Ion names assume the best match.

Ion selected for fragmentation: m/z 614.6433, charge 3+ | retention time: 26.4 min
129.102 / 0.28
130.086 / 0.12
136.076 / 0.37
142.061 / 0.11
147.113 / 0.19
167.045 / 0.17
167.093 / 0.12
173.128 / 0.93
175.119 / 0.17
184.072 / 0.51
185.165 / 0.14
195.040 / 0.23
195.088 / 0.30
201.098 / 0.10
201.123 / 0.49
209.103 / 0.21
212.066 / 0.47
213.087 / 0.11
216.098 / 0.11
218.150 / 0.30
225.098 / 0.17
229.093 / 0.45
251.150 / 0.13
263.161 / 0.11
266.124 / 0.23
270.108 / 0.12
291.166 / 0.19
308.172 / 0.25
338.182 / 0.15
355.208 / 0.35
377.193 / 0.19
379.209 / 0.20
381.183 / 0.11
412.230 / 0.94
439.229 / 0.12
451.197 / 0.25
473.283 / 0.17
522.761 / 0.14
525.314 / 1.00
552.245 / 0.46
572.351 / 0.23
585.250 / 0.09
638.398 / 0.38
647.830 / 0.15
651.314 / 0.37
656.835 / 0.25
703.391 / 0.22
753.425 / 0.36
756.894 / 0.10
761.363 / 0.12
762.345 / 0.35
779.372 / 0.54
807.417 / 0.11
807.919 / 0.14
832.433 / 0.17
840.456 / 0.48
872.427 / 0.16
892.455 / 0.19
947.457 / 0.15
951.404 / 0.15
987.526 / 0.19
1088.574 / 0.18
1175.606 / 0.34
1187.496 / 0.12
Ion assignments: 147.113 y1 | 218.150 y2 | 355.208 y3 | 412.230 y4 | 525.314 y5 | 263.161 y5++ | 638.398 y6 | 753.425 y7 | 840.456 y8 | 987.526 y9 | 1088.574 y10 | 1175.606 y11 | 656.835 y12++ | 756.894 y14++ | 807.417 y15++ | 229.093 b2 | 129.102 y1-H2O | 130.086 y1-NH3 | 201.123 y2-NH3 | 338.182 y3-NH3 | 647.830 y12-H2O++ | 212.066 b2-NH3 | 1187.496 b11-NH3 | 201.098 a2 | 167.093 GH-CO internal | 195.088 GH internal | 209.103 HA internal | 216.098 NT internal | 225.098 HS internal | 251.150 LH internal | 266.124 GHA internal | 308.172 LGH internal | 379.209 LGHA internal | 439.229 TSLH internal | 807.919 y15++ iso1
Likeliest peptide: NNTSLHSTFSDILGHAK (prob. 99%)
PTMs: none | Elemental formula: C79H124N24O27 | Calculated monoisotopic mass: 1840.9068 Da | Error: +0.7 ppm | Share of listed intensity explained: 57% | Cleavages seen: 14 of 16 | Protein: Soluble pyridine nucleotide transhydrogenase (sthA, B6ENT7) | Protein's organism: Aliivibrio salmonicida
Likely interfering peptide: TVETDGYNAIQVTC(+57.02)GSK/3 at m/z 614.96, with 291.166 y3 | 451.197 y4 | 552.245 y5 | 651.314 y6 | 779.372 y7 | 892.455 y8 | 951.404 b9

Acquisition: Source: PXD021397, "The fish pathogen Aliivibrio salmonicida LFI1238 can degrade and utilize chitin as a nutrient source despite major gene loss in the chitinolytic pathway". Derived from Aliivibrio salmonicida LFI1238. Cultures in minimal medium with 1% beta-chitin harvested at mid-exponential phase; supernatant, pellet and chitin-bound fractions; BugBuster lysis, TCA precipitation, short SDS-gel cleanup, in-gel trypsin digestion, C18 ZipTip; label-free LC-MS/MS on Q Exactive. Sample details: strain: LFI1238; medium: minimal medium with 1% beta-chitin as sole carbon source; time: mid-exponential phase. Protease used: trypsin. Instrument = Q Exactive; fragmentation = HCD.